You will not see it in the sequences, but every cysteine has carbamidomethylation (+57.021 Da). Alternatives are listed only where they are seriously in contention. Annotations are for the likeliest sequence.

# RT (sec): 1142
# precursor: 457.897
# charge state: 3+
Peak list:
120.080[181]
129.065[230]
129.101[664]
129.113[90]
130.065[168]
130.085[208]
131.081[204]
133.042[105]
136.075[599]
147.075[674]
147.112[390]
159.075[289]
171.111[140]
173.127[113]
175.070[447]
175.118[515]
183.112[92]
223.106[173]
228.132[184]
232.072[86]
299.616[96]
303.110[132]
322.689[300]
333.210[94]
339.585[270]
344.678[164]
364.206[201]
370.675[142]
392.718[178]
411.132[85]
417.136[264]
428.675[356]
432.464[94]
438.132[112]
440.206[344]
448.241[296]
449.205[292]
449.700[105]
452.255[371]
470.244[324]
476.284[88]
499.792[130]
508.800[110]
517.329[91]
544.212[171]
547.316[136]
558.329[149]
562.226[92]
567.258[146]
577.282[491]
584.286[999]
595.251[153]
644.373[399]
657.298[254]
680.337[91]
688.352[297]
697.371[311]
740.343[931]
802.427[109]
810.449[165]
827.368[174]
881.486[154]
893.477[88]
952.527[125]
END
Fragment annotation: y1 at 175.118, y4 at 470.244, y5 at 584.286, y6 at 697.371, y7 at 810.449, y8 at 881.486, y9 at 952.527, b2 at 159.075, b6 at 562.226, y5-17 at 567.258, y6-17 at 680.337, b6-18 at 544.212, b7-18 at 657.298, a2 at 131.081, int(CAA) at 303.110, imm(R) at 129.113, imm(C(cam)) at 133.042
Possible peptides:
1. TGTCAALINGTHR (confidence 0.99)
Molecular formula: C55H94N20O19S
Calculated monoisotopic mass: 1370.6725 Da
Explained intensity: 27%
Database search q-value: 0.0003
Protein: Adenosine kinase (adk-1, Q93934)
Position in protein: 119-131
Organism: Caenorhabditis elegans
Precursor neutral mass: 1370.669 Da

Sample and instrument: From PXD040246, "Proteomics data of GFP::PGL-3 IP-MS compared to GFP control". Organism of origin: Caenorhabditis elegans. Conditions of this sample: material: embryos; treatment: heat stress (26 °C); extract: GFP-Trap immunoprecipitation. Protease for the digest: trypsin. Fragment spectra were generated by HCD and measured on Orbitrap Exploris 480.